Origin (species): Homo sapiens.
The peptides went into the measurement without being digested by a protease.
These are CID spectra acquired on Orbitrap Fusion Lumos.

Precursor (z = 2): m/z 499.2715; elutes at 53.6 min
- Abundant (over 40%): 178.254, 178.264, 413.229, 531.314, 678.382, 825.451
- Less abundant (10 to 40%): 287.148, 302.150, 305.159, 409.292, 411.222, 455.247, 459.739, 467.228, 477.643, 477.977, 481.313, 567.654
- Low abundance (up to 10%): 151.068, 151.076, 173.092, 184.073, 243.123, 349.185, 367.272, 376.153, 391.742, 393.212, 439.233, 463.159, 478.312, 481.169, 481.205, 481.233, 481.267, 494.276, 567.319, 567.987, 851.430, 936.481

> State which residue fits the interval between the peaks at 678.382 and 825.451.
Subtraction gives 147.069, which matches the residue mass of phenylalanine (F) (147.068).

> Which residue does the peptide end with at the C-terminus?
Lysine (K).

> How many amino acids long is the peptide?
A total of 9 residues.

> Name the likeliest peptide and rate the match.
ATFFGEVVK
Certainty: 0.99

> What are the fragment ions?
[(531.314, "y5"), (678.382, "y6"), (825.451, "y7"), (413.229, "y7 2+"), (173.092, "b2"), (467.228, "b4"), (851.430, "b8"), (302.150, "b3-H2O"), (439.233, "a4"), (481.205, "int. FFGE")]

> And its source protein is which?
Proteasome assembly chaperone 1 (PSMG1, O95456), residues 3 to 11.